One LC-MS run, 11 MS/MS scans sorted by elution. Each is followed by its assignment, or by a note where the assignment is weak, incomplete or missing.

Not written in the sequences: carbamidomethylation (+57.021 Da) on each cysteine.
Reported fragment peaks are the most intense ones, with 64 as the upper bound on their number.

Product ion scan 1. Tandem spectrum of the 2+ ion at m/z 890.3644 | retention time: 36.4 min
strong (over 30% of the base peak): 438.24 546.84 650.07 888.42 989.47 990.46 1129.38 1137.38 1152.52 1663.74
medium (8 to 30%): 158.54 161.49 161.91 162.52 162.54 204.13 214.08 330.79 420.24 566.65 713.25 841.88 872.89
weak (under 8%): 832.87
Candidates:
1. S[+79.9663]TSSGQYTSFSEPHGK | less likely, 35%
2. STSS[+79.9663]GQYTSFSEPHGK | less likely, 20%
3. STS[+79.9663]SGQYTSFSEPHGK | less likely, 15%
4. ST[+79.9663]SSGQYTSFSEPHGK | less likely, 15%
Marked peaks for the first candidate: 204.13 y2, 420.24 y4-18, 438.24 y4, 888.42 y8, 989.47 y9, 1152.52 y10

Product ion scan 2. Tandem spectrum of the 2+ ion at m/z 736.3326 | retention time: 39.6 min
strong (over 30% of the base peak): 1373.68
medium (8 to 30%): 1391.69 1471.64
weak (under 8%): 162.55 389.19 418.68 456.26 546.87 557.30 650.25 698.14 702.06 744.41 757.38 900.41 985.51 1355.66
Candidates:
1. RYS[+79.9663]LDAETPPSR | highly likely, 90%
Marked peaks: 389.19 b3-98, 456.26 y4, 557.30 y5, 757.38 y7, 985.51 y9

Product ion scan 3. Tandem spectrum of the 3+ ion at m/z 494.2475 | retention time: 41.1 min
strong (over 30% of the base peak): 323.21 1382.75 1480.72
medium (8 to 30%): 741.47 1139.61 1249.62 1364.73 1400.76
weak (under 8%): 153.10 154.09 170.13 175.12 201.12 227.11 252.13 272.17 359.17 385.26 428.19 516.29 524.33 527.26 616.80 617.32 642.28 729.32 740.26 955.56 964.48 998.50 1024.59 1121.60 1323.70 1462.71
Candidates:
1. SRDS[+79.9663]VDSLRIPR | almost certain, 99%
Marked peaks: 175.12 y1, 227.11 b2-17, 272.17 y2, 359.17 b3, 385.26 y3, 428.19 b4-98, 524.33 y4-17, 527.26 b5-98, 642.28 b6-98, 729.32 b7-98, 740.26 b6, 741.47 y6, 955.56 y8, 998.50 b9-98, 1024.59 y9-98, 1139.61 y10-98, 1480.72 precursor

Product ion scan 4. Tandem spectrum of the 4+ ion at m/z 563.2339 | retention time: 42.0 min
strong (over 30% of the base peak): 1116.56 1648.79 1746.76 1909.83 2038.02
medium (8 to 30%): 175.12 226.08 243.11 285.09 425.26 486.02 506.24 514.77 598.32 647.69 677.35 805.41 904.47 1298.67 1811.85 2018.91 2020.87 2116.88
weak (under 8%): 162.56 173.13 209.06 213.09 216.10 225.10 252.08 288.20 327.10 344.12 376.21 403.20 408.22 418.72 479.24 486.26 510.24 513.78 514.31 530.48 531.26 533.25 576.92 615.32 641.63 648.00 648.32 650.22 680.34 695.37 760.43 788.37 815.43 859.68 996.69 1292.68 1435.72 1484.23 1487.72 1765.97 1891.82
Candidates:
1. NQYGS[+79.9663]SHS[+79.9663]LPDVQDHHIR | about even, 55%
2. NQYGSS[+79.9663]HS[+79.9663]LPDVQDHHIR | less likely, 25%
3. NQYGS[+79.9663]S[+79.9663]HSLPDVQDHHIR | less likely, 10%
4. NQY[+79.9663]GSSHS[+79.9663]LPDVQDHHIR | less likely, 5%
Marked peaks for the first candidate: 175.12 y1, 213.09 internal PD, 225.10 b2-18, 226.08 b2-17, 243.11 b2, 288.20 y2, 403.20 y6(2+), 425.26 y3, 615.32 y10(2+), 677.35 y5, 788.37 y6-17, 805.41 y6, 904.47 y7, 1116.56 y9, 1298.67 y11-98, 1435.72 y12-98, 1746.76 y15-98, 1909.83 y16-98

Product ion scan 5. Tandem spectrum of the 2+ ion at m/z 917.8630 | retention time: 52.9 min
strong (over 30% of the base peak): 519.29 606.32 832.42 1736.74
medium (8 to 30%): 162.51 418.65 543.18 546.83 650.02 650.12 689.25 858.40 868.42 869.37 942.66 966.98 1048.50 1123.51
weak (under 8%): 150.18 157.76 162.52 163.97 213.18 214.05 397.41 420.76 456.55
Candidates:
1. T[+79.9663]M[+15.9949]SNEQESPESPFQK | about even, 60%
2. TM[+15.9949]S[+79.9663]NEQESPESPFQK | less likely, 25%
3. TM[+15.9949]SNEQES[+79.9663]PESPFQK | less likely, 5%
Marked peaks for the first candidate: 519.29 y4, 606.32 y5, 689.25 b6-98, 832.42 y7, 1048.50 y9

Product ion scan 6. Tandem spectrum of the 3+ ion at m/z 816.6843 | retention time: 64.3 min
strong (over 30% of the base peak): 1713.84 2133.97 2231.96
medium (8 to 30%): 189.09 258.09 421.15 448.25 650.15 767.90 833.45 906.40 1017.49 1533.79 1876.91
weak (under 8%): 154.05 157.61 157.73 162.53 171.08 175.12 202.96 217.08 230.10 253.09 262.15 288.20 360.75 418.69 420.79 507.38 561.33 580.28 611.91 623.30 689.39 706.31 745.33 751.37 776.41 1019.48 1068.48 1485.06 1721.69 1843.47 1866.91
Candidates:
1. SEPCYPDKQLDS[+79.9663]DGSQISVSR | almost certain, 99%
Marked peaks: 175.12 y1, 189.09 a2, 217.08 b2, 230.10 internal PC-28, 258.09 internal PC, 262.15 y2, 421.15 internal PCY, 448.25 y4, 561.33 y5, 689.39 y6, 833.45 y8, 906.40 y16(2+), 1017.49 y10-98, 1713.84 y16-98, 1876.91 y17-98, 2133.97 y19-98, 2231.96 y19

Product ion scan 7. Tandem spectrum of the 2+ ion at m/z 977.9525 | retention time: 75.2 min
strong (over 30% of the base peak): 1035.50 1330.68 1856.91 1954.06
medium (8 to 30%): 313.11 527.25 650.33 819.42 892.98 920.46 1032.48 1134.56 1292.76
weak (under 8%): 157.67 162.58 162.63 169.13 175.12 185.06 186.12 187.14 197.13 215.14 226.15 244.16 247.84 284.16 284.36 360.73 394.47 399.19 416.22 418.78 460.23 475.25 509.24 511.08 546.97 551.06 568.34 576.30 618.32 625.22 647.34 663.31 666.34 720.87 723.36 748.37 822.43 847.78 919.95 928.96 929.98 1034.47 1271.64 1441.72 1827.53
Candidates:
1. TLS[+79.9663]DQPVVDTATATEQAK | highly likely, 90%
2. T[+79.9663]LSDQPVVDTATATEQAK | less likely, 5%
Marked peaks for the first candidate: 187.14 a2, 197.13 b2-18, 215.14 b2, 284.16 b3-98, 399.19 b4-98, 475.25 y4, 527.25 b5-98, 576.30 y5, 625.22 b5, 647.34 y6, 720.87 y14-18(2+), 723.36 b7-98, 748.37 y7, 819.42 y8, 822.43 b8-98, 920.46 y9, 928.96 precursor-98(2+), 1035.50 y10, 1134.56 y11, 1330.68 y13, 1441.72 y14-17

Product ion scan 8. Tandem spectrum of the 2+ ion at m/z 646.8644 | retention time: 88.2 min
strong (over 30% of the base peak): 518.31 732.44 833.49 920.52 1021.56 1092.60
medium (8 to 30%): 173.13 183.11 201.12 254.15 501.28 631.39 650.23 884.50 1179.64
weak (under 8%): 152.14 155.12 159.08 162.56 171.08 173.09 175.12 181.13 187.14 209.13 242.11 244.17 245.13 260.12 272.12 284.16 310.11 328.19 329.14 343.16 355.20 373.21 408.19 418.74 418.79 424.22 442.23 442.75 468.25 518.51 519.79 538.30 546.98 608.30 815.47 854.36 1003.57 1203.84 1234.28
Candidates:
1. LSATSTTLPFVR | almost certain, 99%
Marked peaks: 159.08 internal SA, 173.09 internal AT, 173.13 a2, 175.12 y1, 183.11 b2-18, 201.12 b2, 242.11 internal SAT-18, 244.17 a3, 245.13 internal PF, 254.15 b3-18, 260.12 internal SAT, 355.20 b4-18, 373.21 b4, 442.23 b5-18, 501.28 y4-17, 518.31 y4, 631.39 y5, 732.44 y6, 815.47 y7-18, 833.49 y7, 920.52 y8, 1021.56 y9, 1092.60 y10, 1179.64 y11

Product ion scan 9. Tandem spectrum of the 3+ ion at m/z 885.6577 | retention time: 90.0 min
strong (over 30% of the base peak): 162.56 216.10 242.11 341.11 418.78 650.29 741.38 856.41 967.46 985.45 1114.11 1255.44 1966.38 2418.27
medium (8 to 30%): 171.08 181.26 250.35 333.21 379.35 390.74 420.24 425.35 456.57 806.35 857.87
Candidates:
1. SQMLS[+79.9663]SGEEDES[+79.9663]ETEDGTYSSVK | less likely, 35%
2. SQMLSS[+79.9663]GEEDES[+79.9663]ETEDGTYSSVK | less likely, 25%
3. SQMLS[+79.9663]S[+79.9663]GEEDESETEDGTYSSVK | less likely, 20%
Marked peaks for the first candidate: 216.10 b2, 333.21 y3, 420.24 y4, 741.38 y7, 856.41 y8, 967.46 y9-18, 985.45 y9, 1255.44 b11-18

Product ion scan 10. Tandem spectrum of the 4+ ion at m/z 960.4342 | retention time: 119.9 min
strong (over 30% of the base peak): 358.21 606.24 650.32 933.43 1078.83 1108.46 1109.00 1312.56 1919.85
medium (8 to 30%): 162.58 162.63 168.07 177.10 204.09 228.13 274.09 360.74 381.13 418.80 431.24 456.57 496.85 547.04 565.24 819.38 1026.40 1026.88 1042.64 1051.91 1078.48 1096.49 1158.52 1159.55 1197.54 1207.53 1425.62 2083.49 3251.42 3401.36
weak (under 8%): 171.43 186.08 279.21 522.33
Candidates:
1. GRS[+79.9663]PQPPAEEEEEDIDDKLVVIDTYNCDLHFK | highly likely, 90%
Marked peaks: 381.13 b3, 431.24 y3, 565.24 b10(2+), 606.24 b5, 819.38 y6, 933.43 y7, 1051.91 b18(2+), 1078.48 y27(3+), 1096.49 y8, 1108.46 b19(2+), 1197.54 y9, 1207.53 b21(2+), 1312.56 y10, 1425.62 y11, 1919.85 precursor(2+)

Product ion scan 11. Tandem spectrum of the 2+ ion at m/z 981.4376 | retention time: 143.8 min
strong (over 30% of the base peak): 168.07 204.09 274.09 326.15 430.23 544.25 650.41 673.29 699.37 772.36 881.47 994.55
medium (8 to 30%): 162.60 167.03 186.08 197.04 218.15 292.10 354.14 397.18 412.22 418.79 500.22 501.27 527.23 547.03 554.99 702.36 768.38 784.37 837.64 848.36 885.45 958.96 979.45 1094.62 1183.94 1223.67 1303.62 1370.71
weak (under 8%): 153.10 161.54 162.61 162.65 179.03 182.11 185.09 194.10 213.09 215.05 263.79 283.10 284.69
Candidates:
1. AS[+79.9663]GQAFEVILS[+79.9663]PTAPDAK | almost certain, 99%
Marked peaks: 185.09 internal PD-28, 213.09 internal PD, 218.15 y2, 326.15 b4-98, 397.18 b5-98, 412.22 y4-18, 430.23 y4, 501.27 y5, 544.25 b6-98, 673.29 b7-98, 699.37 y7, 768.38 y8-98, 772.36 b8-98, 848.36 y8-18, 881.47 y9-98, 885.45 b9-98, 979.45 y9, 994.55 y10-98, 1303.62 y12-17

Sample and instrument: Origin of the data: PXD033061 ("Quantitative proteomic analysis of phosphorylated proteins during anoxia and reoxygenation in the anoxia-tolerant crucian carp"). Sample organism: Carassius carassius. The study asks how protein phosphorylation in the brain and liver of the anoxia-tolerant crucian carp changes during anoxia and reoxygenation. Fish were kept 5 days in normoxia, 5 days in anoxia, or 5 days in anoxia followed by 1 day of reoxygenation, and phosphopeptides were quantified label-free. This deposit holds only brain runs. Experimental condition: material: brain; extract: phosphopeptides (TiO2 enrichment). Cleavage enzyme: trypsin. Mass spectrometer used: Q Exactive.